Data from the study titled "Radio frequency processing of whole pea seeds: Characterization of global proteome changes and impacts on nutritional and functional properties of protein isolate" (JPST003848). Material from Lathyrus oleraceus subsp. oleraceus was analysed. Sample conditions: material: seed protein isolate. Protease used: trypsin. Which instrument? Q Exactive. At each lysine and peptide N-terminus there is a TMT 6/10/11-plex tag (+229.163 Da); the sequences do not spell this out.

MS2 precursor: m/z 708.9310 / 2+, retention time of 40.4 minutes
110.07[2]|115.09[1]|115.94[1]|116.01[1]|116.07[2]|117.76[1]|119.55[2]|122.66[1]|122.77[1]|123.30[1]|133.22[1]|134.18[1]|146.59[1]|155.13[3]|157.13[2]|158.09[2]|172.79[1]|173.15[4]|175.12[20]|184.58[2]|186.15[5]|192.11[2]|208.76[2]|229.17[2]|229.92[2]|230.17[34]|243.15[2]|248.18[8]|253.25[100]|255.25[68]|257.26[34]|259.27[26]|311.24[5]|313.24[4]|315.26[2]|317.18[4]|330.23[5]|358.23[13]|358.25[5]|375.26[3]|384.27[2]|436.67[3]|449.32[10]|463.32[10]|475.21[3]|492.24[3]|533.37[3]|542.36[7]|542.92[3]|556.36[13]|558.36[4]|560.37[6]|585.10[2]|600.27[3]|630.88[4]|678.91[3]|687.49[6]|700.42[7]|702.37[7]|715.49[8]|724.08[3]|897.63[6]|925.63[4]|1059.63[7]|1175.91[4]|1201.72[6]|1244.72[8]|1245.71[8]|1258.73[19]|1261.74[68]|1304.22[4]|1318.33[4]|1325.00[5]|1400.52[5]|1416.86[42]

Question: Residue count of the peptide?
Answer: The peptide is 7 residues long.

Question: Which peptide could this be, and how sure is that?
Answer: QKPIWMR 95%

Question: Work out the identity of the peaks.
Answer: y(1) 175.12, y(3) 492.24, y(5) 702.37, y(6) 1059.63, b(1) 358.23, b(2) 715.49, b(4) 925.63, b(4)²⁺ 463.32, b(5)²⁺ 556.36, y(1)-NH3 158.09, y(3)-NH3 475.21, a(1) 330.23, a(2) 687.49, a(4) 897.63, precursor-NH3²⁺ 700.42, precursor 1416.86, whole tag 230.17

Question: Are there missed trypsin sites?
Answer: Count: 0.

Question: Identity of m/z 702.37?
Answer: Ion: y(5). m/z: 702.37. Corresponds to the last 5 residues (PIWMR), charge 1+.

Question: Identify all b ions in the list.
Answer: b1, b2, b4 and b5.